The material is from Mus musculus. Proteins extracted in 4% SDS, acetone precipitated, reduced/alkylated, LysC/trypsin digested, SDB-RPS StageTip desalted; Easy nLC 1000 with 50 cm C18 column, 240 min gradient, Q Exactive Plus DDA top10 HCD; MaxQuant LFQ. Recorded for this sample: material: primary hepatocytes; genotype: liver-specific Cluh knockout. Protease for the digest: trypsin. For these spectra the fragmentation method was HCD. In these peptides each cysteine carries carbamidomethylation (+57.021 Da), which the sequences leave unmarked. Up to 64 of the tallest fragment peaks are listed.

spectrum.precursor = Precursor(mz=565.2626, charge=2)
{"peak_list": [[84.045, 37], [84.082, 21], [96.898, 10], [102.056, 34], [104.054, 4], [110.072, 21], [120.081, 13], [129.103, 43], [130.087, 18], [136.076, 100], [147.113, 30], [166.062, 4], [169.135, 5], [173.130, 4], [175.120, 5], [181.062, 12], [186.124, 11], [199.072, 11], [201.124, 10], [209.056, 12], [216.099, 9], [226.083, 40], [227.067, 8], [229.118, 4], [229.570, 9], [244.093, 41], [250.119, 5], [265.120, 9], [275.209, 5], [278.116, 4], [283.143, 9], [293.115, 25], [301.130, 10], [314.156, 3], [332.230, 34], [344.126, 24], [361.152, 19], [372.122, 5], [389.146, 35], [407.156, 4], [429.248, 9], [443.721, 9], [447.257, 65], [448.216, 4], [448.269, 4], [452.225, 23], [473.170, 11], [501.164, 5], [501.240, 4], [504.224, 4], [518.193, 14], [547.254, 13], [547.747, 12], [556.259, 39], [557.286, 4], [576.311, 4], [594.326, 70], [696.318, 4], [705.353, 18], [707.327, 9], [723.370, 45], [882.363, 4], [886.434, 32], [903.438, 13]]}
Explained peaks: 147.11: y1, 275.21: y2, 332.23: y3, 447.26: y4, 594.33: y5, 723.37: y6, 886.43: y7, 443.72: y7²⁺, 244.09: b2, 407.16: b3, 129.10: y1-H2O, 130.09: y1-NH3, 429.25: y4-H2O, 705.35: y6-H2O, 226.08: b2-H2O, 227.07: b2-NH3, 389.15: b3-H2O, 518.19: b4-H2O, 102.06: a1, 216.10: a2, 556.26: prec-H2O²⁺, 186.12: int(GK), 250.12: int(NY-CO), 265.12: int(YE-CO), 278.12: int(NY), 293.12: int(YE), 84.05: Imm-E-H2O, 84.08: Imm-K-NH3, 120.08: Imm-F, 136.08: Imm-Y
Best hit: ENYEFN[Deamidated]GKK (0.99)
Modified residues: deamidation on N6 | Elemental formula: C50H72N12O18 | Taxon: Mus musculus | Stretches of unproven order: E1-N2